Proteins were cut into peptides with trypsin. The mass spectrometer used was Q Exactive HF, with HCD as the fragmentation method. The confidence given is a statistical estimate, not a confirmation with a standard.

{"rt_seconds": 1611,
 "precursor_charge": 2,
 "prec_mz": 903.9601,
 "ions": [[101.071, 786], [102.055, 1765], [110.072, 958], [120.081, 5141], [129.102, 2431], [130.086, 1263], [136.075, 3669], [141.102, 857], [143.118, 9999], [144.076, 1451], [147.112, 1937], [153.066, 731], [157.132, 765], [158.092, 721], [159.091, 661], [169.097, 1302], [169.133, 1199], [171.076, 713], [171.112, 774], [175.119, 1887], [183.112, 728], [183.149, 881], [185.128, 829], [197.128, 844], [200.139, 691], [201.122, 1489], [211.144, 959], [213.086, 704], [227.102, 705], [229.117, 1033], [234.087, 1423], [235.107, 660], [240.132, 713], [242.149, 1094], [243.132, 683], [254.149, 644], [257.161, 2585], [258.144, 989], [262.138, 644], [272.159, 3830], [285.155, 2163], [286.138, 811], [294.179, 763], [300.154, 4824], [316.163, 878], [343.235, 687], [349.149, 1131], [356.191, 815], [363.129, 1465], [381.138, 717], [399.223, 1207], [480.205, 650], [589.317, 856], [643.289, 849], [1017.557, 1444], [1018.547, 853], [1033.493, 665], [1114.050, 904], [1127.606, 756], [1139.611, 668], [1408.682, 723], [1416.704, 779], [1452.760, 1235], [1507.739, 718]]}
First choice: [Carbamidomethyl]-IEVEDFPAFILVDDK (prob. 85%)
Calculated monoisotopic mass: 1805.9087 Da
Bonds covered: 8 of 14
Observed mass: 1805.906 Da
Order not fixed by the main ion series: E4-D5, P7-I10, L11-D13
What each peak is: imm(E) 102.055, imm(F) 120.081, y(1)-18 129.102, y(1)-17 130.086, a(1) 143.118, y(1) 147.112, b(1) 171.112, y(2) 262.138, a(2) 272.159, b(2) 300.154, int(FPA) 316.163, b(3) 399.223, y(5) 589.317, b(5) 643.289, y(9) 1017.557, y(12) 1408.682